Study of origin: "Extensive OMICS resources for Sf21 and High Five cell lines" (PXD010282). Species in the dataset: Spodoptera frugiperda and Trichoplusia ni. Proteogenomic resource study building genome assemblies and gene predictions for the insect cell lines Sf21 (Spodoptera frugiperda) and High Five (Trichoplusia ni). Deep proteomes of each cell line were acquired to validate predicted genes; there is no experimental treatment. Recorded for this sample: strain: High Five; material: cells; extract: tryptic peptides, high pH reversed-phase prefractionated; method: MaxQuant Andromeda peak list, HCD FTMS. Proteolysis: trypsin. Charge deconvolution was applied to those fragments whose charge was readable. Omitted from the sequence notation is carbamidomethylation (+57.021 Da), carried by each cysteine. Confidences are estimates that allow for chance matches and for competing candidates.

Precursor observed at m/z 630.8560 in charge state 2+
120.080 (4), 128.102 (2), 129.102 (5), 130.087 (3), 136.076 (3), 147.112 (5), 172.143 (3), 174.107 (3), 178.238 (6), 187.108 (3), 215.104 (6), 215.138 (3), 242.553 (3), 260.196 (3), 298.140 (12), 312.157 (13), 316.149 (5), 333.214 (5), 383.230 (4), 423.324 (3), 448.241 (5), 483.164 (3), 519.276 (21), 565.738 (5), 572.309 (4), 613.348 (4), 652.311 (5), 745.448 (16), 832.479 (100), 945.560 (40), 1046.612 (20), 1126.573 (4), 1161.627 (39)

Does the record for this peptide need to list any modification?
Yes, it is modified: deamidation on N2.

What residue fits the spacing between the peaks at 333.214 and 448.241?
The gap amounts to 115.027; the matching residue is aspartate (D) at residue mass 115.027.

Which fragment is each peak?
y1 +K = 147.112, y3 +SV = 333.214, y4 +D = 448.241, y5 +A = 519.276, y7 +LL = 745.448, y8 +S = 832.479, y9 +I = 945.560, y10 +T = 1046.612, y11 +N[Deamidated] = 1161.627, b2 +VN[Deamidated] = 215.104, b3 +T = 316.149, y1-H2O = 129.102, y1-NH3 = 130.087, y11-H2O++ = 572.309, b3-H2O = 298.140, a2 = 187.108, int(TI) = 215.138

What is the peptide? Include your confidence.
VN[Deamidated]TISLLADSVK, probability 98%

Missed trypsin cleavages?
None present.